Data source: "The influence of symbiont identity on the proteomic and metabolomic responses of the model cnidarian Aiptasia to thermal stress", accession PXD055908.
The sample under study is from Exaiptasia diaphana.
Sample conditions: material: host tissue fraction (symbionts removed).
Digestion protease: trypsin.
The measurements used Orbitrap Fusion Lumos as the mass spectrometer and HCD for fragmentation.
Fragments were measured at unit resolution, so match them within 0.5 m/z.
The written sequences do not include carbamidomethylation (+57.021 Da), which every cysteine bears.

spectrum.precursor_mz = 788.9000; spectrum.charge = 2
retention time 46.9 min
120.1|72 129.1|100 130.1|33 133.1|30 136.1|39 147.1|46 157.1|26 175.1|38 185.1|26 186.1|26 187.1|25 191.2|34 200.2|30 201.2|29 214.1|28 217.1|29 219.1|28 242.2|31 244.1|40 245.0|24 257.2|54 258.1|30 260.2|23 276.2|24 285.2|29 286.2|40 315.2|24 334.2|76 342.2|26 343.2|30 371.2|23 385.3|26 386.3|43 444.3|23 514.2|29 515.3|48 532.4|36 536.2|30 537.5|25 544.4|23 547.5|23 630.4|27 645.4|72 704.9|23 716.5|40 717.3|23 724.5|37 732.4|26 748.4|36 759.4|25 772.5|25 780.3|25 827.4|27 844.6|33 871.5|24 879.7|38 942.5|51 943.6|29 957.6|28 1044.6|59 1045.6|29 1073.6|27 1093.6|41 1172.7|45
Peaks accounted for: y1 at 147.1 | y2 at 276.2 | y4 at 532.4 | y5 at 645.4 | y6 at 716.5 | y7 at 844.6 | y8 at 957.6 | y9 at 1044.6 | y11 at 1172.7 | b2 at 219.1 | b3 at 334.2 | y1-H2O at 129.1 | b5-H2O at 444.3 | b6-H2O at 515.3 | a2 at 191.2 | immonium F at 120.1 | y6 iso1 at 717.3
Top candidate: AFDAGASLQAIQQEK
Est. probability: 99%
Mods: none; Precursor error: -2.4 ppm; Intensity explained: 36%; Bond coverage: 11 of 14; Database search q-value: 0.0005; Organism: Exaiptasia diaphana; Precursor neutral mass: 1575.785 Da